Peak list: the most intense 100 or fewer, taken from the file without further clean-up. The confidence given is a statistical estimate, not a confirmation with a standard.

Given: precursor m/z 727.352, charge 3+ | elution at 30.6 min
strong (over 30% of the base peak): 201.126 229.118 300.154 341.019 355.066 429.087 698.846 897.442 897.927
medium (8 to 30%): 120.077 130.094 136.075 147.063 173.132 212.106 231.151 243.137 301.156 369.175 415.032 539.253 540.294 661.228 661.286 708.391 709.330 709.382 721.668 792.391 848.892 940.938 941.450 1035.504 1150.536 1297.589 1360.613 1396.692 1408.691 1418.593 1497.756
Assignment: DLASPNSVVFDEVHFGGFSR
Reliability: very likely
Formula: C98H142N26O31; Matched intensity: 45%; Bond coverage: 8 of 19; Measured neutral mass: 2179.034 Da
Peak annotations: 1035.504 y9, 1150.536 y10, 1297.589 y11, 1396.692 y12, 698.846 y12^2+, 848.892 y15^2+, 897.442 y16^2+, 940.938 y17^2+, 229.118 b2, 300.154 b3, 369.175 b4-H2O, 201.126 a2, 721.668 prec-NH3^3+, 301.156 b3 13C

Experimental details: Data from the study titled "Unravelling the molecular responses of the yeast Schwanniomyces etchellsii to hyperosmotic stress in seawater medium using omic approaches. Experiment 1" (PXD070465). Conditions of this sample: organism: Schwanniomyces etchellsii; strain: CECT 11406; material: yeast cells. The protease used was trypsin. Tandem mass spectra were obtained on TripleTOF 6600+.